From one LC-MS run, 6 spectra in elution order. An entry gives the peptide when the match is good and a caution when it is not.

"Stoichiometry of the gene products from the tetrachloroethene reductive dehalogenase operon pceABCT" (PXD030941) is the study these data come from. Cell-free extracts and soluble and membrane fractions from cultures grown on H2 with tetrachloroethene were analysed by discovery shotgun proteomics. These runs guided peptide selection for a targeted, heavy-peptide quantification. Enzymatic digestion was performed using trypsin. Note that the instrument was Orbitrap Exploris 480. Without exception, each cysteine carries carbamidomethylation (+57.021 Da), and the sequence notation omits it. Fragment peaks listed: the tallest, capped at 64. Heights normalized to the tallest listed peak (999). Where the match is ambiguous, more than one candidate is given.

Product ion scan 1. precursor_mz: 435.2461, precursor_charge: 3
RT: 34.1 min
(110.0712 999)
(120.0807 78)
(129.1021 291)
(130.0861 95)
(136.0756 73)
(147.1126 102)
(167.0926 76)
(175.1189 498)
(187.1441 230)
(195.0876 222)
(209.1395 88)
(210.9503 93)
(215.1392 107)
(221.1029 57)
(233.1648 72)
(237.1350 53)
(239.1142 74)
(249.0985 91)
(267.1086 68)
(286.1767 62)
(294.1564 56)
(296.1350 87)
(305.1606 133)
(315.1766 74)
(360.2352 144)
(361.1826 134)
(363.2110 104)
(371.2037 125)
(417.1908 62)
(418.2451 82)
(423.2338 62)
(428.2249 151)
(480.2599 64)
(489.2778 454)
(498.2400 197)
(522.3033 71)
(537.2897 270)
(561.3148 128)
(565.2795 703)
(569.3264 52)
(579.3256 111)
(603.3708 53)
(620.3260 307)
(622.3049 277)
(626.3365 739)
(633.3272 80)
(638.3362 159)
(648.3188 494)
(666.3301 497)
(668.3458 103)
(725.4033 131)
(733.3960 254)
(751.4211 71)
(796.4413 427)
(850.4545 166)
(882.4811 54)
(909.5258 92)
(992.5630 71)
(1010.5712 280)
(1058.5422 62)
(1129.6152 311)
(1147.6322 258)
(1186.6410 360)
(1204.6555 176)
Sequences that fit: {"VGHTIAVHEGRK": "99%"}
Assigned peaks:
* 110.0712 = imm. H
* 129.1021 = a2
* 130.0861 = y1-NH3
* 147.1126 = y1
* 167.0926 = int(GH-CO)
* 187.1441 = int(TI-CO)
* 195.0876 = int(GH)
* 209.1395 = int(VH-CO)
* 215.1392 = int(TI)
* 221.1029 = int(HT-H2O)
* 237.1350 = int(VH)
* 239.1142 = int(HT)
* 249.0985 = int(HE-H2O)
* 267.1086 = int(HE)
* 286.1767 = int(TIA)
* 294.1564 = b3
* 296.1350 = int(GHT)
* 305.1606 = y5-NH3^2
* 360.2352 = y3
* 423.2338 = int(HTIA)
* 489.2778 = y4
* 561.3148 = b6-H2O
* 579.3256 = b6
* 626.3365 = y5
* 725.4033 = y6
* 796.4413 = y7
* 909.5258 = y8
* 992.5630 = y9-H2O
* 1010.5712 = y9
* 1129.6152 = y10-H2O
* 1147.6322 = y10
* 1186.6410 = y11-H2O
* 1204.6555 = y11

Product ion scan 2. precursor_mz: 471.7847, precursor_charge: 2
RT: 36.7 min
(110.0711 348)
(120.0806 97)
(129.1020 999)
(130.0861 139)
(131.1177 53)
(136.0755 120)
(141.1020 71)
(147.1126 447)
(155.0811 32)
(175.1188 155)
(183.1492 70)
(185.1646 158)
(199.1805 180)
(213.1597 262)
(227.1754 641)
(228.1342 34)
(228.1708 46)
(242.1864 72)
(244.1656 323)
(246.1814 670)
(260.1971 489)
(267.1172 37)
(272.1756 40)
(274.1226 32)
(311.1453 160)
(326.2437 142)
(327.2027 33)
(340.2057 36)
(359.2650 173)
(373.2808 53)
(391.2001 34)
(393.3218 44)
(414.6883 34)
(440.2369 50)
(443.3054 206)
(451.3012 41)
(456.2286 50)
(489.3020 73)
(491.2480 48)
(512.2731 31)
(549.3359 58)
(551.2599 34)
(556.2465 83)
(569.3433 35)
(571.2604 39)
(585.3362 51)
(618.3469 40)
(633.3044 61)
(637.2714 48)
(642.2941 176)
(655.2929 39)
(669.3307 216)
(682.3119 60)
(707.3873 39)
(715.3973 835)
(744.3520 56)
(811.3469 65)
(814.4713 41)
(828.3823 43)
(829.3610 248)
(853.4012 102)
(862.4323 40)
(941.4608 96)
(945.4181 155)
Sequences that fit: {"KVPETLAGK": "99%"}
Assigned peaks:
* 129.1020 = y1-H2O
* 130.0861 = y1-NH3
* 147.1126 = y1
* 228.1708 = b2
* 489.3020 = y5
* 618.3469 = y6
* 715.3973 = y7
* 814.4713 = y8

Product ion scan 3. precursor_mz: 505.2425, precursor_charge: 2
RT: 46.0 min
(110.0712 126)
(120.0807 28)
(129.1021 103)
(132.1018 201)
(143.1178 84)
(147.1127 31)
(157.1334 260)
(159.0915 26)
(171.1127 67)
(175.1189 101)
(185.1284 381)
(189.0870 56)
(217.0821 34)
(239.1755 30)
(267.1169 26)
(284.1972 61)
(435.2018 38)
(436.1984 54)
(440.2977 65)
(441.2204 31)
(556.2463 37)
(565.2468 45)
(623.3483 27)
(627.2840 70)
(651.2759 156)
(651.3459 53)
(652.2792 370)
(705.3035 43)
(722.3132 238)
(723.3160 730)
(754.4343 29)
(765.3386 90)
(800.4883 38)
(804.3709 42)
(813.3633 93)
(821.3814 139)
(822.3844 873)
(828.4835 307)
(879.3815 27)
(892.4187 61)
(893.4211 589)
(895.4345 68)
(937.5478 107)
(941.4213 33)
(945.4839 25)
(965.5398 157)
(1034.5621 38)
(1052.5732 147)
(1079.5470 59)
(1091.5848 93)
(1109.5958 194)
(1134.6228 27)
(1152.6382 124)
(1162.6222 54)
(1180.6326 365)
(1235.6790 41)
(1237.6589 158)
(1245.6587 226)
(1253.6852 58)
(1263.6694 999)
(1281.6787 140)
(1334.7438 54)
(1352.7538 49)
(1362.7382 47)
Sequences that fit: {"GGPM[Oxidation]YALER": "35%", "other": "65%"}
Assigned peaks:
* 175.1189 = y1
* 651.3459 = y5
* 895.4345 = y7

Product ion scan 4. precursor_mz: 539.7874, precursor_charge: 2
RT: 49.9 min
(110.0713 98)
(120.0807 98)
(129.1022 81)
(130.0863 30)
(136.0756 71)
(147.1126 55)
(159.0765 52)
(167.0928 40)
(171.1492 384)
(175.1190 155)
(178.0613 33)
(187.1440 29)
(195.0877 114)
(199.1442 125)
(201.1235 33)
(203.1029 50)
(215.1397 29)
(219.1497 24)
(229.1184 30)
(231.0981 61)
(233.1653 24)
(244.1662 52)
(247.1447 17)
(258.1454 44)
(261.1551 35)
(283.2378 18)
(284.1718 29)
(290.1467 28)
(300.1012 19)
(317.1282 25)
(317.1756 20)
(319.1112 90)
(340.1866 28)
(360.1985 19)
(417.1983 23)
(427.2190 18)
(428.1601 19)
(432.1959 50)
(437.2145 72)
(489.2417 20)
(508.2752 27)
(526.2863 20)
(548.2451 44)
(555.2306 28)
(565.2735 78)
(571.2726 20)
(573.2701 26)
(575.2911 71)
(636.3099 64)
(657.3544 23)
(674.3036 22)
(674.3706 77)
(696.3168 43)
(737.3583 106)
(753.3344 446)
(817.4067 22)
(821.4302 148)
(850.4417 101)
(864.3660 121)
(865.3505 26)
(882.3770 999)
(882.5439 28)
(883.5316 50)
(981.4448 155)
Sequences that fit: {"SAVFVGSFHK": "85%", "other": "15%"}
Assigned peaks:
* 110.0713 = imm. H
* 120.0807 = imm. F
* 129.1022 = y1-H2O
* 130.0863 = y1-NH3
* 147.1126 = y1
* 159.0765 = b2
* 258.1454 = b3
* 284.1718 = y2
* 575.2911 = y5
* 821.4302 = y7

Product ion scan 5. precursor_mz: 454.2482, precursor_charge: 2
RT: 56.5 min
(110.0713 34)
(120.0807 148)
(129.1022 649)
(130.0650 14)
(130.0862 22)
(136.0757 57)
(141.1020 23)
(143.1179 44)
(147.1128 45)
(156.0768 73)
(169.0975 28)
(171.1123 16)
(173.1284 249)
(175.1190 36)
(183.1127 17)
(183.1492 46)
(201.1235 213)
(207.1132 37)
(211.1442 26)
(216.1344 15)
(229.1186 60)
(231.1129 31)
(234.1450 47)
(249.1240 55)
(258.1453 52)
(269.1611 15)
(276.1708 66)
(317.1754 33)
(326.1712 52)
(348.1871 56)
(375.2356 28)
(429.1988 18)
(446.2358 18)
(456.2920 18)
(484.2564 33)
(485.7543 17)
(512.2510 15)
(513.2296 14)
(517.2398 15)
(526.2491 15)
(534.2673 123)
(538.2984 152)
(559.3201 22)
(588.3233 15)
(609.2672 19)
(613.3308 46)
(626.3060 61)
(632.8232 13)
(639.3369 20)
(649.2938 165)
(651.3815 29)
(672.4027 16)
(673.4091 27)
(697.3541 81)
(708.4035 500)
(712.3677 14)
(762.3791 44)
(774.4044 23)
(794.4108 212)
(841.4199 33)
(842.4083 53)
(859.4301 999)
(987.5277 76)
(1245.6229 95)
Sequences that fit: {"LPALDEIH": "85%", "other": "15%"}
Assigned peaks:
* 110.0713 = imm. H
* 156.0768 = y1
* 183.1492 = a2
* 211.1442 = b2
* 269.1611 = y2
* 513.2296 = y4
* 626.3060 = y5
* 639.3369 = b6
* 697.3541 = y6
* 794.4108 = y7

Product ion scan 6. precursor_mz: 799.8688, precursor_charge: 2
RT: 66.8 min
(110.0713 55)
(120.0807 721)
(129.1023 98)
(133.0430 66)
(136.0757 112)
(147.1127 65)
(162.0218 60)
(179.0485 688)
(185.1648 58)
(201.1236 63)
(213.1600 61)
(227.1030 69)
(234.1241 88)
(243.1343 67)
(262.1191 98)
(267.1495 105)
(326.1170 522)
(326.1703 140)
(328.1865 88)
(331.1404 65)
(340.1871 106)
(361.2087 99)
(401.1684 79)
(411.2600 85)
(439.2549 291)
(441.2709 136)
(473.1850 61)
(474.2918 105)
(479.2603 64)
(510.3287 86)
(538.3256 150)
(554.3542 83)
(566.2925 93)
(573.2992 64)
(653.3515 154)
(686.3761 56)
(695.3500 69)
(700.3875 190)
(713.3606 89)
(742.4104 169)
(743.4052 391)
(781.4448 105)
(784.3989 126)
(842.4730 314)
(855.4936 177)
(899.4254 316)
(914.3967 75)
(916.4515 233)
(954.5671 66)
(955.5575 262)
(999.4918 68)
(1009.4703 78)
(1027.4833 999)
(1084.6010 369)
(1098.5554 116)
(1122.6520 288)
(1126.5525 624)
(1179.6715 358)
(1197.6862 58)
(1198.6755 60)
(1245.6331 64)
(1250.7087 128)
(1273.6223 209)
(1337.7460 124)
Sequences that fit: {"LVEHSFADQVFFC": "99%"}
Assigned peaks:
* 110.0713 = imm. H
* 120.0807 = imm. F
* 133.0430 = imm. C(cam)
* 179.0485 = y1
* 185.1648 = a2
* 213.1600 = b2
* 326.1170 = y2
* 473.1850 = y3
* 479.2603 = b4
* 566.2925 = b5
* 695.3500 = b6-H2O
* 713.3606 = b6
* 784.3989 = b7
* 899.4254 = b8
* 999.4918 = a9
* 1009.4703 = b9-H2O
* 1027.4833 = b9
* 1098.5554 = a10
* 1126.5525 = b10
* 1245.6331 = a11
* 1273.6223 = b11